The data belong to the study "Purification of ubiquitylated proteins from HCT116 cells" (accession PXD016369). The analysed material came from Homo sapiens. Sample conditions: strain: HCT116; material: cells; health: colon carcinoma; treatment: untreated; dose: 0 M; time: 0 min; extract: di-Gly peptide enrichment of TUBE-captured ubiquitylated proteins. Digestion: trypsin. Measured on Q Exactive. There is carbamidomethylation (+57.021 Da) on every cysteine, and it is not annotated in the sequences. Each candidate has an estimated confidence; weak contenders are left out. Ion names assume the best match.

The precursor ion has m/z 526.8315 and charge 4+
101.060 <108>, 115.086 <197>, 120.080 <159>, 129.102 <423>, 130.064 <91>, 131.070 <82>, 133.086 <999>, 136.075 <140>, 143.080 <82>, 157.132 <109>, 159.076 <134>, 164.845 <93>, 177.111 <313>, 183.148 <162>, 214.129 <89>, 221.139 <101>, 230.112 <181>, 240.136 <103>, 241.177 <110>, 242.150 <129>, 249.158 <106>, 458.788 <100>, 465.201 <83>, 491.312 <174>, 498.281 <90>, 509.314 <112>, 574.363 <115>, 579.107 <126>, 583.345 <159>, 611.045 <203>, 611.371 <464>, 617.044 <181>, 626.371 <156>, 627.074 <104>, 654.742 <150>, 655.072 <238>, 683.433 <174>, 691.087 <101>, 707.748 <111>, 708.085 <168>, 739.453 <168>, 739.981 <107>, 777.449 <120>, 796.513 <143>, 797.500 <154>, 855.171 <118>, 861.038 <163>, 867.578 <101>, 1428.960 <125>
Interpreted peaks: 115.09 a2; 143.08 b2; 574.36 y15+++; 617.04 y16+++; 626.37 y5; 654.74 y17+++; 655.07 y17+++ iso1; 683.43 b13++; 739.45 y6; 739.98 y13++; 796.51 y14++; 861.04 y15++
Sequence: AALQELLSKGLIKLVSKHR
Probability: 0.90
Other possibilities: -
Mods: none; Chemical formula: C95H170N28O25; Calculated monoisotopic mass: 2103.2892 Da; Error: +3.7 ppm; Matched intensity: 23%; Bond coverage: 7 of 18; Protein: Small ribosomal subunit protein eS25 (RPS25, P62851); Location: 86-104; Protein's organism: Homo sapiens; Measured neutral mass: 2103.297 Da; Order not shown by the fragments: L7-K13, V15-R19